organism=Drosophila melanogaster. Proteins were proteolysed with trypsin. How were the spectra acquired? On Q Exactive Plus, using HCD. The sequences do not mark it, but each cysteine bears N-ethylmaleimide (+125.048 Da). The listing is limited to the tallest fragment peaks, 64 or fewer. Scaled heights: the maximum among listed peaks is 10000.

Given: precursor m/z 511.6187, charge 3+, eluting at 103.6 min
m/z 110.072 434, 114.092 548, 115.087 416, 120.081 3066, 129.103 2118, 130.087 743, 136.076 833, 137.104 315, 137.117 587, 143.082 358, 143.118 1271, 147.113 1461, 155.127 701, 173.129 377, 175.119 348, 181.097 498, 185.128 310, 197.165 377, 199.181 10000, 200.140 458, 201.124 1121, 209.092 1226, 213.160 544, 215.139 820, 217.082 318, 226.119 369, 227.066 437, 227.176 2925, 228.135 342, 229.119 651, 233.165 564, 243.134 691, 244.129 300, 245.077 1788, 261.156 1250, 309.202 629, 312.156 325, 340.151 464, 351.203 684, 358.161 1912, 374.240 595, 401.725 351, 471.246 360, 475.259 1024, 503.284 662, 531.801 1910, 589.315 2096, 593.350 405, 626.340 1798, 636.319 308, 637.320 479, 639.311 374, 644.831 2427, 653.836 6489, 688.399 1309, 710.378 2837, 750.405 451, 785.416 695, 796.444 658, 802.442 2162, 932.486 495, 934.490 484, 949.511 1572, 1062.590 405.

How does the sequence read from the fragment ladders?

For precursor m/z 511.6187 and charge 3+: neutral mass 1531.834 Da.

y series | from C-terminus | start H2O + H+ (19.018):
y1 147.113: +128.095 = K
y2 261.156: +114.043 = N
y3 374.240: +113.084 = L/I
y4 503.284: +129.044 = E
y6 688.399: +185.115 = a gap consistent with G + K
y7 802.442: +114.043 = N
y8 949.511: +147.069 = F
y9 1062.590: +113.079 = L/I
Remaining mass between the last y ion and MH+: 470.25 = a gap (residues unknown)

b ions: N-terminus first, starting mass one proton (1.007):
b2 227.176: +226.169 = possibly L/I + L/I
b4 471.246: +244.070 = a gap consistent with D + E, or M(+15.99) + P

Combined: [226.169][244.070]LFN[185.115]ELNK. These steps give only the mass of each gap. I and L are not distinguished.

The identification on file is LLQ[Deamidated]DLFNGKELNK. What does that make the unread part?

- LL: calculated 226.168, observed 226.169
- Q[Deamidated]D: calculated 244.070, observed 244.070
- GK: calculated 185.116, observed 185.115
The peptide's calculated mass is 1531.825 Da.

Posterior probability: 0.99
Matched peaks:
| m/z | ion |
|---|---|
| 120.081 | F immonium |
| 129.103 | y1-H2O |
| 130.087 | y1-NH3 |
| 147.113 | y1 |
| 199.181 | a2 |
| 200.140 | int LN-CO |
| 201.124 | int DL-CO |
| 215.139 | int LQ[Deamidated]-CO |
| 217.082 | int Q[Deamidated]D-CO |
| 227.176 | b2 |
| 228.135 | int LN |
| 229.119 | int DL |
| 243.134 | int LQ[Deamidated] |
| 244.129 | y2-NH3 |
| 245.077 | int Q[Deamidated]D |
| 261.156 | y2 |
| 358.161 | int LQ[Deamidated]D |
| 374.240 | y3 |
| 401.725 | y7 2+ |
| 471.246 | b4 |
| 475.259 | y8 2+ |
| 503.284 | y4 |
| 531.801 | y9 2+ |
| 589.315 | y10 2+ |
| 644.831 | y11-H2O 2+ |
| 653.836 | y11 2+ |
| 688.399 | y6 |
| 710.378 | y12 2+ |
| 785.416 | y7-NH3 |
| 802.442 | y7 |
| 932.486 | y8-NH3 |
| 949.511 | y8 |
| 1062.590 | y9 |